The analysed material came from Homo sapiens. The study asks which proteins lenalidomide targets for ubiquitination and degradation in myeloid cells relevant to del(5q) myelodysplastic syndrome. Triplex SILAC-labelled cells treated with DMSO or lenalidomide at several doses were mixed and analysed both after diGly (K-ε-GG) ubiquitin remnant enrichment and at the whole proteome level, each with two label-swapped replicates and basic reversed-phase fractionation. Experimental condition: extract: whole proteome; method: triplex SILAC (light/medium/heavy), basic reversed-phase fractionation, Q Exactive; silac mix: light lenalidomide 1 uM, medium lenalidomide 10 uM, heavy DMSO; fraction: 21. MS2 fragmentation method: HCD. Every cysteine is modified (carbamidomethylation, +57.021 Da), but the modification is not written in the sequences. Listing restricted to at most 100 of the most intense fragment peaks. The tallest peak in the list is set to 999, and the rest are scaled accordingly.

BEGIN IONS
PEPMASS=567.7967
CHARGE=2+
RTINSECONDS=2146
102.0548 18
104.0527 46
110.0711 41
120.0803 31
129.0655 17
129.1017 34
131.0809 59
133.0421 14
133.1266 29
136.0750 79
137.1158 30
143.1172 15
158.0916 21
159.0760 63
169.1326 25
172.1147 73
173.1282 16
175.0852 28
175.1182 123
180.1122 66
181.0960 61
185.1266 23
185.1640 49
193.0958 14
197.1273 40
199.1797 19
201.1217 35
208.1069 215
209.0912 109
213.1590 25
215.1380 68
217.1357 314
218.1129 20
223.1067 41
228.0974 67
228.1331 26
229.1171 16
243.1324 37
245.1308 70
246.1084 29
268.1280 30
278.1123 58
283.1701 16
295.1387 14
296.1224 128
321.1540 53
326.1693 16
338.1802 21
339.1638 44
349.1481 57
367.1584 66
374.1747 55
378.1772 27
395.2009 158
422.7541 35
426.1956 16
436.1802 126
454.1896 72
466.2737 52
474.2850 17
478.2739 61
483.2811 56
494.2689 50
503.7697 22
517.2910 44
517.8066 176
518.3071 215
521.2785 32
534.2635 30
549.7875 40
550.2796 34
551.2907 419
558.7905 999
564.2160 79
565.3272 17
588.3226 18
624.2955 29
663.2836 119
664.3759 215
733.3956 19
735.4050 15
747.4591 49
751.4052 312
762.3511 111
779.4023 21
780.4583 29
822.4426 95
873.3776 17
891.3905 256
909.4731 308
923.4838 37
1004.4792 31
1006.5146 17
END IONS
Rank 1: QPSASLGVGYR
Conf.: secure
PTMs: none
Chemical formula: C49H79N15O16
Intensity explained: 54%
Precursor neutral mass: 1133.579 Da
Labelled peaks:
precursor-H2O(2+): 558.7905
y5: 551.2907
y7: 751.4052
y9: 909.4731
y6: 664.3759
b2-H2O: 208.1069
y3: 395.2009
b3-NH3: 296.1224
y1: 175.1182
b2-NH3: 209.0912
y8: 822.4426
immonium Y: 136.0750
b5-NH3: 454.1896
int SAS-H2O: 228.0974
b4-NH3: 367.1584
int SA: 159.0760
int SA-CO: 131.0809
y2-NH3: 321.1540
y4: 494.2689
int SL: 201.1217
y5-NH3: 534.2635
int SAS: 246.1084
b7-NH3: 624.2955
y3-NH3: 378.1772
y10(2+): 503.7697
b9-H2O: 779.4023
y1-NH3: 158.0916
y2: 338.1802
y7-H2O: 733.3956
int SL-CO: 173.1282
b3-H2O: 295.1387